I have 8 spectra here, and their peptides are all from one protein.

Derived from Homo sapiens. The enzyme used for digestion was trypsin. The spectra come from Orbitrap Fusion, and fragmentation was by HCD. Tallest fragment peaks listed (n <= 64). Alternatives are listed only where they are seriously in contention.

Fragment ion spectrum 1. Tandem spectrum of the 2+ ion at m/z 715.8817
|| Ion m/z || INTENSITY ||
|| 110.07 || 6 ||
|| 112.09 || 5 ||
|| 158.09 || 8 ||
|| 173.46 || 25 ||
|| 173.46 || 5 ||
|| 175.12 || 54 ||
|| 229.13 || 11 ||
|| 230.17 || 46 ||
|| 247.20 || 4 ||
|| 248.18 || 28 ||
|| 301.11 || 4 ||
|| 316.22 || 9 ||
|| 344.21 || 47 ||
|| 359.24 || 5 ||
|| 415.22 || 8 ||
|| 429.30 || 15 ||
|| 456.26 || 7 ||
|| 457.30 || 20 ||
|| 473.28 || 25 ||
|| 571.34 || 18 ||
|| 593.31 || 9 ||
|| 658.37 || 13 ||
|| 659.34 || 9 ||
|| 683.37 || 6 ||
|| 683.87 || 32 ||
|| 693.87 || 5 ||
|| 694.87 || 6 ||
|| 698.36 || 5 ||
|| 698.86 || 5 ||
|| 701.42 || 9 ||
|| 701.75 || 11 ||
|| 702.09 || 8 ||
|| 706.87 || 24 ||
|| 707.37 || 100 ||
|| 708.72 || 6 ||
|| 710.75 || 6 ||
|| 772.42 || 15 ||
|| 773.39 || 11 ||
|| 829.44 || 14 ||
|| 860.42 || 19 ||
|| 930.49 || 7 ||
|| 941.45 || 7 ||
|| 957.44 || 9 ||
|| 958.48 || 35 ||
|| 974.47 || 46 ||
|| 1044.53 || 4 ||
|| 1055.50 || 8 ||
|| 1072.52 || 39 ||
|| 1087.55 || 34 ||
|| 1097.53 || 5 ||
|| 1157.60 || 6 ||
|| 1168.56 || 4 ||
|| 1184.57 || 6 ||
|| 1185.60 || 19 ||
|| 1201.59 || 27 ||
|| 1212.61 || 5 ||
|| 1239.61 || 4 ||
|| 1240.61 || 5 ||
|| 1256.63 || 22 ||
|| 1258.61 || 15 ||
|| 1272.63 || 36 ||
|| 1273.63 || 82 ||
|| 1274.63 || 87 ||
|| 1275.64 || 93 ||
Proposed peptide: [+229.1629]-NINSNGENLAR
Est. probability: 99%
Labelled peaks: 112.09 imm R-NH3, 158.09 y1-NH3, 175.12 y1, 229.13 y2-NH3, 230.17 whole tag, 301.11 internal NGE, 316.22 a1, 344.21 b1, 359.24 y3, 429.30 a2, 456.26 y4-NH3, 457.30 b2, 473.28 y4, 571.34 b3, 658.37 b4, 659.34 y6, 706.87 prec-H2O++, 707.37 prec-NH3++, 772.42 b5, 773.39 y7, 829.44 b6, 860.42 y8, 930.49 a7, 941.45 b7-NH3, 957.44 y9-NH3, 958.48 b7, 974.47 y9, 1044.53 a8, 1055.50 b8-NH3, 1072.52 b8, 1087.55 y10, 1157.60 a9, 1185.60 b9, 1239.61 b10-NH3, 1240.61 b10-NH3 isotope, 1256.63 b10

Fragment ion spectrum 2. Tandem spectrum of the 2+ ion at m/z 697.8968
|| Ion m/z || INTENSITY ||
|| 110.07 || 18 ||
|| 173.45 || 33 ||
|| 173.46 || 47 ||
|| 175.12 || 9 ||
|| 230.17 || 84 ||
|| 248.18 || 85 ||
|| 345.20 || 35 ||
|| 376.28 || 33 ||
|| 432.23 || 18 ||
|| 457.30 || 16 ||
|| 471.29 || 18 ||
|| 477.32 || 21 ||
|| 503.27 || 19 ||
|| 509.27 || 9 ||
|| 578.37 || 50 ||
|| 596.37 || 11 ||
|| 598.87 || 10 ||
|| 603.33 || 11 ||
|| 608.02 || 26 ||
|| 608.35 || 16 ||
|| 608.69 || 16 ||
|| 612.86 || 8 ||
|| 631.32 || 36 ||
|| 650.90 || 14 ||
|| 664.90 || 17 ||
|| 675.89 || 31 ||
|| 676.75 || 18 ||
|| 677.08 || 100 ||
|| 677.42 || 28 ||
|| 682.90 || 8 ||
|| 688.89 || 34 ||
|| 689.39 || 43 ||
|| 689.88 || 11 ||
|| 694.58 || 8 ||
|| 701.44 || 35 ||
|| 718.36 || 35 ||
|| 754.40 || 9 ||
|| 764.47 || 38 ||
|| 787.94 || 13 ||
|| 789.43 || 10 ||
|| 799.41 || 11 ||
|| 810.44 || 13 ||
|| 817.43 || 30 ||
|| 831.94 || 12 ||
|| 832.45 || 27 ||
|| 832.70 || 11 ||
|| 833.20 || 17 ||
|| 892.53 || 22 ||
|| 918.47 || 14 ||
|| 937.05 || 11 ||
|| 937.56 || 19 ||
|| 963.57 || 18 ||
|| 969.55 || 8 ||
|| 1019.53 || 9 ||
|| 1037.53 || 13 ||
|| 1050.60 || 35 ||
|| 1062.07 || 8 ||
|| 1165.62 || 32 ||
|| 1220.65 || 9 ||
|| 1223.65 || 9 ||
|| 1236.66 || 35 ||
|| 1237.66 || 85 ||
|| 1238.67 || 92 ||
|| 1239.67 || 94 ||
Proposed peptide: [+229.1629]-DSAQSVTTK[+229.1629]
Est. probability: 99%
Labelled peaks: 230.17 whole tag, 345.20 b1, 376.28 y1, 432.23 b2, 477.32 y2, 503.27 b3, 578.37 y3, 603.33 a4, 631.32 b4, 688.89 prec-H2O++, 689.39 prec-H2O++ isotope, 718.36 b5, 764.47 y5, 789.43 a6, 799.41 b6-H2O, 817.43 b6, 892.53 y6, 918.47 b7, 963.57 y7, 1019.53 b8, 1050.60 y8

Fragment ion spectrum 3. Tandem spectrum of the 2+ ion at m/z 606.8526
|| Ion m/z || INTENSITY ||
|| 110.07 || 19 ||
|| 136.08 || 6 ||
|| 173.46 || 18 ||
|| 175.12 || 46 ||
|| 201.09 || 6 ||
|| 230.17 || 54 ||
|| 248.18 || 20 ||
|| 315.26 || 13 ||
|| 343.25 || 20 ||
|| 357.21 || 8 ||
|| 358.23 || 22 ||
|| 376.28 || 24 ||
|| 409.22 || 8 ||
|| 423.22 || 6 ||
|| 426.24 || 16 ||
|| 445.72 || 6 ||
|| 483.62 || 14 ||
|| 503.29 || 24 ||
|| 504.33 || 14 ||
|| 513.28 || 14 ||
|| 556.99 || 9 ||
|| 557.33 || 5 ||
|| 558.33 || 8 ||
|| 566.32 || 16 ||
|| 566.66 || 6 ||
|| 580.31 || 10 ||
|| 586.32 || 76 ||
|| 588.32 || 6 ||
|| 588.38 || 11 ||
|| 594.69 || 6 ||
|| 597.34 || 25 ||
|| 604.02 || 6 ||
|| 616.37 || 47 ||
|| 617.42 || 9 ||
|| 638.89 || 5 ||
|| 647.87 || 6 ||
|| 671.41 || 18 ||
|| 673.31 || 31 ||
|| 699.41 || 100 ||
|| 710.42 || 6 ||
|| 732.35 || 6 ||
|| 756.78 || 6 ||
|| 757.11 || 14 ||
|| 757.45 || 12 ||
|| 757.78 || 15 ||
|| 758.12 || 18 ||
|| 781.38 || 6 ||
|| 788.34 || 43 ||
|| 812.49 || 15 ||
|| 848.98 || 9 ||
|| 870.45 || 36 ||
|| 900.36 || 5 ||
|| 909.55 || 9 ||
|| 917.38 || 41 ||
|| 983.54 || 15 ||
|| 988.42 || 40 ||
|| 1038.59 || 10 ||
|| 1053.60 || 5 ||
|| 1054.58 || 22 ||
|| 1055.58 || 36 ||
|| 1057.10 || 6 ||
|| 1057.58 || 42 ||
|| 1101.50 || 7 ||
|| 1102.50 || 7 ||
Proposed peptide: [+229.1629]-LC[+57.0215]LPPVER
Est. probability: 98%
Labelled peaks: 175.12 y1, 230.17 whole tag, 315.26 a1, 343.25 b1, 423.22 internal PPVE, 503.29 b2, 580.31 y5-NH3, 588.38 a3, 597.34 y5, 616.37 b3, 710.42 y6, 870.45 y7, 909.55 b6, 1038.59 b7

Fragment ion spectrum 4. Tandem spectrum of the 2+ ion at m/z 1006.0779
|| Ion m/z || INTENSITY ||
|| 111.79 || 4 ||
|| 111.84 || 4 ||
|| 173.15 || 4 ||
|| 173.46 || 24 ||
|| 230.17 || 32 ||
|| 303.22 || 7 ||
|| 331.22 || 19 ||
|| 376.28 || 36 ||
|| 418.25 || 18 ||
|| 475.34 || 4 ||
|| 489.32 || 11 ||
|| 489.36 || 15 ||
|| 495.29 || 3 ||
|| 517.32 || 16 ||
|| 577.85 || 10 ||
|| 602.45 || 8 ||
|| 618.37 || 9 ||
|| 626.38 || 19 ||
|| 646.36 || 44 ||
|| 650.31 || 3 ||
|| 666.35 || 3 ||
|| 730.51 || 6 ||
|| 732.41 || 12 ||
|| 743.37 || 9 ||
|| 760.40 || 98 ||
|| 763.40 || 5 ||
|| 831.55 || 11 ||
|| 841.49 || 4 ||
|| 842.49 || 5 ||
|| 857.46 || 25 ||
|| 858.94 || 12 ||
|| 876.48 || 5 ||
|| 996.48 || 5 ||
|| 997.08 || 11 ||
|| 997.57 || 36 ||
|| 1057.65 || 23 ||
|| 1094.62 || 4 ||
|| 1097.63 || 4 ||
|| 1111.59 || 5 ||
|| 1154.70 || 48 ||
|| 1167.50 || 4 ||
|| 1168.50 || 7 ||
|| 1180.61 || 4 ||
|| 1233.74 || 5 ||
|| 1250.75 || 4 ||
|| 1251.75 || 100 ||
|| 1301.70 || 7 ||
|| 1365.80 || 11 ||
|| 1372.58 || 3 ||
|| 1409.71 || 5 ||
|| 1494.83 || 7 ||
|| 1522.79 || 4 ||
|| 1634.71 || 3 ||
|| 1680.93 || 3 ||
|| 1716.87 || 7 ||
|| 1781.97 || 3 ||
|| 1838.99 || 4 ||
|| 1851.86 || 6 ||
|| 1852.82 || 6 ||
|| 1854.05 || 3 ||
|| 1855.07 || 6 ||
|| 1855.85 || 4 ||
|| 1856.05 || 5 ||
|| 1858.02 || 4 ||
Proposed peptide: [+229.1629]-TSVENPPPETQILK[+229.1629]
Est. probability: 99%
Labelled peaks: 230.17 whole tag, 303.22 a1, 331.22 b1, 376.28 y1, 418.25 b2, 489.32 a3, 489.36 y2, 517.32 b3, 577.85 y8++, 602.45 y3, 618.37 a4, 626.38 y9++, 646.36 b4, 650.31 internal PPPETQ, 666.35 internal PPETQI, 730.51 y4, 732.41 a5, 743.37 b5-NH3, 760.40 b5, 831.55 y5, 857.46 b6, 997.08 prec-H2O++, 997.57 prec-NH3++, 1057.65 y7, 1154.70 y8, 1180.61 b9, 1233.74 y9-H2O, 1251.75 y9, 1365.80 y10, 1409.71 b11, 1494.83 y11, 1522.79 b12, 1680.93 y13

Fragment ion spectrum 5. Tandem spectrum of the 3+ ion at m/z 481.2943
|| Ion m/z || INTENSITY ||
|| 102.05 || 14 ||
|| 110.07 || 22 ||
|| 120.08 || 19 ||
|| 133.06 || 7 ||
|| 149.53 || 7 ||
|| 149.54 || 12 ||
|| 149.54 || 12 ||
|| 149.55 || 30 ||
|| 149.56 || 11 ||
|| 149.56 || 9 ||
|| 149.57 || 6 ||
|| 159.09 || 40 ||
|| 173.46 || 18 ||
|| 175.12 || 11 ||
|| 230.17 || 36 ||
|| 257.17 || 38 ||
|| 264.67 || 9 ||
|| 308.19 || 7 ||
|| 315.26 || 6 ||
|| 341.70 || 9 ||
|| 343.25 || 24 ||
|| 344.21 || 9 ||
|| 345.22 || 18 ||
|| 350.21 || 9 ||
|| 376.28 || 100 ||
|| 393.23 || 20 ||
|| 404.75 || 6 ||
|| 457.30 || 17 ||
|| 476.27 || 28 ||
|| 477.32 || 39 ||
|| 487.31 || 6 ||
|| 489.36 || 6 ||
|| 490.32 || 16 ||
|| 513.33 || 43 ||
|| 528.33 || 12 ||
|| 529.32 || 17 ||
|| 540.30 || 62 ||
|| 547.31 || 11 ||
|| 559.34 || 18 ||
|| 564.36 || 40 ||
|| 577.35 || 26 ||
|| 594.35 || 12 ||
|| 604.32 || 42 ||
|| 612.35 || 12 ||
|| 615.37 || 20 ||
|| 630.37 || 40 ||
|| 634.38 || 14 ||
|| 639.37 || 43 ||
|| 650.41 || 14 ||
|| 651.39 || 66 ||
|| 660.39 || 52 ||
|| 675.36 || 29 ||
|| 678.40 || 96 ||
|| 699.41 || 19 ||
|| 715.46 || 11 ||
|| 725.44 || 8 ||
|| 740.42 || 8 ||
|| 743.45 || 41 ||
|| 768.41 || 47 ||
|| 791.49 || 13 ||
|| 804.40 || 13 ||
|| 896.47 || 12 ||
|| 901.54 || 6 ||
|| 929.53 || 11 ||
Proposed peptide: [+229.1629]-IFSTISSTK[+229.1629]
Est. probability: 99%
Labelled peaks: 120.08 imm F, 230.17 whole tag, 315.26 a1, 343.25 b1, 376.28 y1, 477.32 y2, 490.32 b2, 559.34 b3-H2O, 564.36 y3, 577.35 b3, 650.41 a4, 651.39 y4, 660.39 b4-H2O, 678.40 b4, 791.49 b5
Probably co-isolated: [+229.1629]-YFVEAGAMAVR (3+), giving 175.12 y1, 345.22 y3, 476.27 y4, 540.30 b2, 604.32 y6, 639.37 b3, 675.36 y7, 768.41 b4, 804.40 y8, 896.47 b6

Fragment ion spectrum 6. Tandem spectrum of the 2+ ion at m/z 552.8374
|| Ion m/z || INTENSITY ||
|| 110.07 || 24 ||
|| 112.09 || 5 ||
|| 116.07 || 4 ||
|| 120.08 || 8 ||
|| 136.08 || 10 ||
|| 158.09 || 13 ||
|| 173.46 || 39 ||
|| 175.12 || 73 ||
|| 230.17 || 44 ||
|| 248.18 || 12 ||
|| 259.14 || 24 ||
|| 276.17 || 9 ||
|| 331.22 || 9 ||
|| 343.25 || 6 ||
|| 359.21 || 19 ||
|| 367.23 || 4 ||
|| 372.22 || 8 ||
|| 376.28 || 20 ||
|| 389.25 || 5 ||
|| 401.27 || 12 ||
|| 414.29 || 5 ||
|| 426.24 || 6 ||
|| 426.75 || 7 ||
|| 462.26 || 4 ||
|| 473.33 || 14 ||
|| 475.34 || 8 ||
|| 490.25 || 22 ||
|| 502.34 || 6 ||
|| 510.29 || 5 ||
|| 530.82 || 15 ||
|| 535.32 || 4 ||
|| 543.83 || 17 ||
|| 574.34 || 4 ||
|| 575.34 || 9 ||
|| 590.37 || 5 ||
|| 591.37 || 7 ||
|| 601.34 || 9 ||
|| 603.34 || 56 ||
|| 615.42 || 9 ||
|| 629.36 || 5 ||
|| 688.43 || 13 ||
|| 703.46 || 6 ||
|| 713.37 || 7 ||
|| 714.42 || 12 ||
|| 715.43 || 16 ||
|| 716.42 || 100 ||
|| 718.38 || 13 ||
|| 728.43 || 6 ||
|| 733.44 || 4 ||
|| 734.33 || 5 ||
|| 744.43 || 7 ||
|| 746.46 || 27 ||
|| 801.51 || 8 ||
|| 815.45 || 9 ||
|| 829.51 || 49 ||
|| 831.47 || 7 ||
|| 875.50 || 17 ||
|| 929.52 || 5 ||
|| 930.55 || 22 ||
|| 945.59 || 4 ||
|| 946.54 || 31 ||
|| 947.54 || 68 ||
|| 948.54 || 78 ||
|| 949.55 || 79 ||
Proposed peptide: [+229.1629]-EMLLLTR
Est. probability: 99%
Labelled peaks: 112.09 imm R-NH3, 158.09 y1-NH3, 175.12 y1, 230.17 whole tag, 259.14 y2-NH3, 276.17 y2, 331.22 a1, 359.21 b1, 372.22 y3-NH3, 389.25 y3, 462.26 a2, 490.25 b2, 502.34 y4, 543.83 prec-H2O++, 575.34 a3, 603.34 b3, 615.42 y5, 688.43 a4, 716.42 b4, 746.46 y6, 801.51 a5, 829.51 b5, 930.55 b6

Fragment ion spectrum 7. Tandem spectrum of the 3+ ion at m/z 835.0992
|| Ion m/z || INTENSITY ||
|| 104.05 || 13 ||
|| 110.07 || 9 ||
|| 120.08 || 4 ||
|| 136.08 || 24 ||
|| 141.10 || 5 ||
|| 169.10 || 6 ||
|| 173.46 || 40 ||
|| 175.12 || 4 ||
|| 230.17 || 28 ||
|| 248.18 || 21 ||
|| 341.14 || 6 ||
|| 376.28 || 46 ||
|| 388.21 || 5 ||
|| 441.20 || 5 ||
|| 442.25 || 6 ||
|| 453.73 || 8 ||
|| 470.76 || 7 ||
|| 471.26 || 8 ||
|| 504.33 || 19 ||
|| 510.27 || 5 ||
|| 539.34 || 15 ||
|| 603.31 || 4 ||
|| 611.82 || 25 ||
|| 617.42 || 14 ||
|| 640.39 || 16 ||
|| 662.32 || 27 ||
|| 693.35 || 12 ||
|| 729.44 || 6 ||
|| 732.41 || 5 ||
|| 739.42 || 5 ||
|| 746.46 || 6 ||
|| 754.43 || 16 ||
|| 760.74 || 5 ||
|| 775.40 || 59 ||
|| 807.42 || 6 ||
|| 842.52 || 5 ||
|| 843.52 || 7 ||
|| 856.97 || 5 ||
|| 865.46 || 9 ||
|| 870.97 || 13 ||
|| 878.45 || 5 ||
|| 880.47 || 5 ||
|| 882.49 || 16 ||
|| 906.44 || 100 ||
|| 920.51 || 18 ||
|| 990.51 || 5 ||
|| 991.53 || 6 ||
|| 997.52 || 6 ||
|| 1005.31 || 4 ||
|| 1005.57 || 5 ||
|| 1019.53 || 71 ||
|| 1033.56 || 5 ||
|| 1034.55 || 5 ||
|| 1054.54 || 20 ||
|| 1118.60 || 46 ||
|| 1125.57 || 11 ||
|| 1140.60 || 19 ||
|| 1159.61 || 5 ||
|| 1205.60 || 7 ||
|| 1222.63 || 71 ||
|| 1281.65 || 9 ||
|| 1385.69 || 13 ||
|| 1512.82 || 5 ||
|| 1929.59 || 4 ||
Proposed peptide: [+229.1629]-TSEDIMLVYPAGDQNTYK[+229.1629]
Est. probability: 99%
Labelled peaks: 104.05 imm M, 136.08 imm Y, 141.10 internal PA-CO, 169.10 internal PA, 230.17 whole tag, 341.14 internal PAGD, 376.28 y1, 539.34 y2, 603.31 y9-NH3++, 611.82 y9++, 640.39 y3, 662.32 b4, 693.35 y10++, 754.43 y4, 775.40 b5, 865.46 y5-NH3, 878.45 a6, 882.49 y5, 906.44 b6, 991.53 a7, 997.52 y6, 1019.53 b7, 1054.54 y7, 1118.60 b8, 1125.57 y8, 1205.60 y9-NH3, 1222.63 y9, 1281.65 b9, 1385.69 y10

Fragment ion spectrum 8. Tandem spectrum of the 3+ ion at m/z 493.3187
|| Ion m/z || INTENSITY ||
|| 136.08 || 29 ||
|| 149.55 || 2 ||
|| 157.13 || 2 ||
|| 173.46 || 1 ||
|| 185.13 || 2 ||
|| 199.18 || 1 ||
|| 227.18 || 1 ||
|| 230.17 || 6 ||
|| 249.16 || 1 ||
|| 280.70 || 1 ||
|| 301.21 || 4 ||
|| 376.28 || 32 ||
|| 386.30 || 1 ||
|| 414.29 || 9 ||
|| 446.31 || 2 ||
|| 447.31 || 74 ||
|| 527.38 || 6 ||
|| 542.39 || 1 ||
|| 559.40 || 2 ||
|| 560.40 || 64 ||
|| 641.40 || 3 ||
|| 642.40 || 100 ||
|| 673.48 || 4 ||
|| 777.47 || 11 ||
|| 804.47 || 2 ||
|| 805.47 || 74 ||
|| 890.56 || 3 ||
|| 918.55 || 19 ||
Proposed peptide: [+229.1629]-AILDYILAK[+229.1629]
Est. probability: 99%
Labelled peaks: 136.08 imm Y, 157.13 internal LA-CO, 185.13 internal LA, 199.18 internal IL-CO, 227.18 internal IL, 230.17 whole tag, 280.70 y3++, 301.21 b1, 376.28 y1, 386.30 a2, 414.29 b2, 447.31 y2, 527.38 b3, 542.39 y3-H2O, 560.40 y3, 642.40 b4, 673.48 y4, 777.47 a5, 805.47 b5, 890.56 a6, 918.55 b6

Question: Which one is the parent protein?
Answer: Fibrous sheath-interacting protein 2 (FSIP2, Q5CZC0).